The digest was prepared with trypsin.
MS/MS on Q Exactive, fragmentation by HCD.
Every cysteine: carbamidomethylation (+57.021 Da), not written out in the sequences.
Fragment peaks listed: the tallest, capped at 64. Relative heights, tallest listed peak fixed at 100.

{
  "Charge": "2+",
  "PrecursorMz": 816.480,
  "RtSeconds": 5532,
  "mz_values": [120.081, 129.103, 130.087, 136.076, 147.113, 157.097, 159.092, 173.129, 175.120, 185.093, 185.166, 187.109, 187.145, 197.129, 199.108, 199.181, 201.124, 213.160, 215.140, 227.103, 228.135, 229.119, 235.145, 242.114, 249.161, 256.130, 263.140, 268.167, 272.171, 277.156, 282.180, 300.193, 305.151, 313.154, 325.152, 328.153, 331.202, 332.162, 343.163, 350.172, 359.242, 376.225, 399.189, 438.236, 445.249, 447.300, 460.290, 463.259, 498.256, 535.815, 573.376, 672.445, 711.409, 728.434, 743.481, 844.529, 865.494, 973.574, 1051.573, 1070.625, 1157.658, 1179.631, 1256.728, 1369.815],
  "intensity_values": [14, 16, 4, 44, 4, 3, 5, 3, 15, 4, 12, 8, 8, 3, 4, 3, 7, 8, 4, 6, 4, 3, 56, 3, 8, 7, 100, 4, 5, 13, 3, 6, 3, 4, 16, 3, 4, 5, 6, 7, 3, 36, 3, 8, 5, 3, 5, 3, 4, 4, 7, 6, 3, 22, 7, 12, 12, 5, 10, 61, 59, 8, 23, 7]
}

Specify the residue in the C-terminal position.
That is arginine (R).

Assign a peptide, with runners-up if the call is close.
VYLVSPETAVITAIR
Confidence: very high

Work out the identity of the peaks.
m/z 263.140: b2
m/z 1070.625: y10
m/z 1157.658: y11
m/z 235.145: a2
m/z 136.076: immonium Y
m/z 376.225: b3
m/z 1256.728: y12
m/z 175.120: y1
m/z 277.156: int YL
m/z 844.529: y8
m/z 185.166: int LV-CO
m/z 187.109: int VS
m/z 213.160: int LV
m/z 187.145: int IT-CO
m/z 249.161: int YL-CO
m/z 1369.815: y13
m/z 743.481: y7
m/z 573.376: y5
m/z 300.193: int LVS
m/z 672.445: y6
m/z 227.103: int PE
m/z 460.290: y4
m/z 973.574: y9
m/z 215.140: int IT
m/z 185.093: int SP
m/z 498.256: int PETAV
m/z 199.108: int PE-CO
m/z 535.815: y10^2+
m/z 463.259: int YLVS
m/z 157.097: int SP-CO
m/z 359.242: y3
m/z 282.180: int LVS-H2O
m/z 399.189: int PETA
m/z 197.129: int IT-H2O
m/z 328.153: int PET

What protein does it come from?
Aconitate hydratase A (acnA, Q1Q0V3, Kuenenia stuttgartiensis), residues 392 to 406.

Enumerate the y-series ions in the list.
y1, y3, y4, y5, y6, y7, y8, y9, y10, y11, y12 and y13.

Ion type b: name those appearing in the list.
b2 and b3.

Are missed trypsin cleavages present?
No missed sites.